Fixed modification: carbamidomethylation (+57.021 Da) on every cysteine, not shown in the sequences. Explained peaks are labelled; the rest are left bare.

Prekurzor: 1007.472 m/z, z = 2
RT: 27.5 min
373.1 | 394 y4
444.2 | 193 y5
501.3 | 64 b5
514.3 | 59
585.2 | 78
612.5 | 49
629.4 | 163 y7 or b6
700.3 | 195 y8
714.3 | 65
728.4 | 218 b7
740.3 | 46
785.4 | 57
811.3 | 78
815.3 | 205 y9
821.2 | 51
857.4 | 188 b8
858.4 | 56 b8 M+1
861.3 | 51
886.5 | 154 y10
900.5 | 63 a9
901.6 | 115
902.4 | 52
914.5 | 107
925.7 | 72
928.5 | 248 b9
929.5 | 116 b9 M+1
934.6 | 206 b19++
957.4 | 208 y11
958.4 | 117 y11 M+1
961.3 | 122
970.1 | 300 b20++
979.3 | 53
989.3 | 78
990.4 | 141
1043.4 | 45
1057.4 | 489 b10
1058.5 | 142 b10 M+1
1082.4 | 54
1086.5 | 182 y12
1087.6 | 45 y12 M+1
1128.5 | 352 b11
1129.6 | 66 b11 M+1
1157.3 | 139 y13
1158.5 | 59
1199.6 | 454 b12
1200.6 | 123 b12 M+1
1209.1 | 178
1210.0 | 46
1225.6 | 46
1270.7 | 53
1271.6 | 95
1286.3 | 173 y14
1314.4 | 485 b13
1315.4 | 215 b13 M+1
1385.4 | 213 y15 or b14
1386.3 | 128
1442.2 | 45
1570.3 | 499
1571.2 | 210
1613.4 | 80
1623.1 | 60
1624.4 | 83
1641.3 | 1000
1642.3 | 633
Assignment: LGKSN(deam)QVEAEAADAGQAPEAG
How sure: more likely than not
Lower-ranked matches: LGKSNQ(deam)VEAEAADAGQAPEAG - less likely

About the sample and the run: The specimen is from Rattus norvegicus. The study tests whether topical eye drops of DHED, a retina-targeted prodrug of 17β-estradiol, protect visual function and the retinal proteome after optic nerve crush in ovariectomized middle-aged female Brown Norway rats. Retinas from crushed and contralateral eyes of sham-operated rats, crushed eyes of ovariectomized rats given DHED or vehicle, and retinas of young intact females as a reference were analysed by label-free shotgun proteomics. Sample conditions: strain: Brown Norway; material: retina. Protein cleavage by trypsin. Acquisition instrument: LTQ Orbitrap Velos. MS2 resolution: low (0.5 m/z tolerance).